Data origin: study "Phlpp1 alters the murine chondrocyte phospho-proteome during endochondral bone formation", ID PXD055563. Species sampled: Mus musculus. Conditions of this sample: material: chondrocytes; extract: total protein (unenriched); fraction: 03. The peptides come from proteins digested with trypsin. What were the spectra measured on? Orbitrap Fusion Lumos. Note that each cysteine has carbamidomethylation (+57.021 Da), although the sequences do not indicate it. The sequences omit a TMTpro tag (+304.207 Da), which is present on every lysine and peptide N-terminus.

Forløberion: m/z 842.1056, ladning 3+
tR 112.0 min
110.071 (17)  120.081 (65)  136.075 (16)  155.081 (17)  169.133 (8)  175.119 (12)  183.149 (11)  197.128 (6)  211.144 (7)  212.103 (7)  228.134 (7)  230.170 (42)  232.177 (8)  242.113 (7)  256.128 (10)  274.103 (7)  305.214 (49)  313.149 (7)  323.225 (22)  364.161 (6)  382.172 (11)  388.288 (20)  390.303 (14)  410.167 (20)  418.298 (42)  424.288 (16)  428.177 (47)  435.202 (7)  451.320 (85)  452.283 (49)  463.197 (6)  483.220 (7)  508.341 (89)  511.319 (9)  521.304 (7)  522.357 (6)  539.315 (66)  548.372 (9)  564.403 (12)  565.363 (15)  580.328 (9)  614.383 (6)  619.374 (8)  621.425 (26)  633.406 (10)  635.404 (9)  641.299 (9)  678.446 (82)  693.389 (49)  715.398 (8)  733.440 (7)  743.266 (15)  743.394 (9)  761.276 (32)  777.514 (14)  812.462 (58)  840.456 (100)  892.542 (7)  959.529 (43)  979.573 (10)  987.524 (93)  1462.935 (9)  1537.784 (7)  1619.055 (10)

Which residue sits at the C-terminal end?
K, lysine.

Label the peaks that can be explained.
451.32 is y1 +K, 508.34 is y2 +G, 621.43 is y3 +L, 678.45 is y4 +G, 777.51 is y5 +V, 892.54 is y6 +D, 979.57 is y7 +S, 1537.78 is y13, 452.28 is b1 +F, 539.32 is b2 +S, 693.39 is b4 +PG, 840.46 is b5 +F, 987.52 is b6 +F, 521.30 is b2-H2O, 424.29 is a1, 511.32 is a2, 812.46 is a5, 959.53 is a6, 155.08 is int. PG, 228.13 is int. GLG, 242.11 is int. SPG, 256.13 is int. PGT, 274.10 is int. TGD, 313.15 is int. PGTG, 428.18 is int. PGTGD, 120.08 is Imm-F, 305.21 is tag ion

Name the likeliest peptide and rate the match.
#1 FSPGFFPGTGDMSDVGLGK: 99%

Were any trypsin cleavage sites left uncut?
The peptide contains none.

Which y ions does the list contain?
y1, y2, y3, y4, y5, y6, y7 and y13.

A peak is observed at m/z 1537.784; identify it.
Peak at m/z 1537.784, assigned y13: the last 13 residues (PGTGDMSDVGLGK), charge 1+.

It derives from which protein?
Histone deacetylase 8 (Hdac8, Q8VH37), residues 203 to 221.